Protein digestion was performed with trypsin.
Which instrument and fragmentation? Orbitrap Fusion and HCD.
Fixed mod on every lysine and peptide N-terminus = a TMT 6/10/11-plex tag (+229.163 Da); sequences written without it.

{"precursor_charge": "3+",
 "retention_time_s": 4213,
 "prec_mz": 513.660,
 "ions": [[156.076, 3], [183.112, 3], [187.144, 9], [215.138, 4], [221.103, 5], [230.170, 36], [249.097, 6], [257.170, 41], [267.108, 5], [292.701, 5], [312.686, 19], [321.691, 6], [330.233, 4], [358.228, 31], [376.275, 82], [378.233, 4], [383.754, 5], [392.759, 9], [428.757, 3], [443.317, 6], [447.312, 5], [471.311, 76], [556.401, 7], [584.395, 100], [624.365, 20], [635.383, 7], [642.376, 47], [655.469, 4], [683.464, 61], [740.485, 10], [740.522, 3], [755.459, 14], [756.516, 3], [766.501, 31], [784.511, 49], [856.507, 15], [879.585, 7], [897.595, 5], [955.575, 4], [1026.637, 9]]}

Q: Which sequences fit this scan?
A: QLLVTIEHK
How sure: high, 99%

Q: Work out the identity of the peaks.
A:
376.275  y1
257.170  y2++
642.376  y3
321.691  y3++
755.459  y4
378.233  y4++
856.507  y5
428.757  y5++
955.575  y6
358.228  b1
471.311  b2
584.395  b3
683.464  b4
784.511  b5
897.595  b6
1026.637  b7
624.365  y3-H2O
312.686  y3-H2O++
766.501  b5-H2O
879.585  b6-H2O
330.233  a1
443.317  a2
556.401  a3
655.469  a4
756.516  a5
187.144  internal-TI-CO
215.138  internal-TI
249.097  internal-EH-H2O
267.108  internal-EH
230.170  tag ion

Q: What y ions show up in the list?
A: y1, y2, y3, y4, y5 and y6.

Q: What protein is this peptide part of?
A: Caprin homolog (Capr, Q9I7D3), residues 111 to 119.

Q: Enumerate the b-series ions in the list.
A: b1, b2, b3, b4, b5, b6 and b7.

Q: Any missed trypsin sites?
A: No.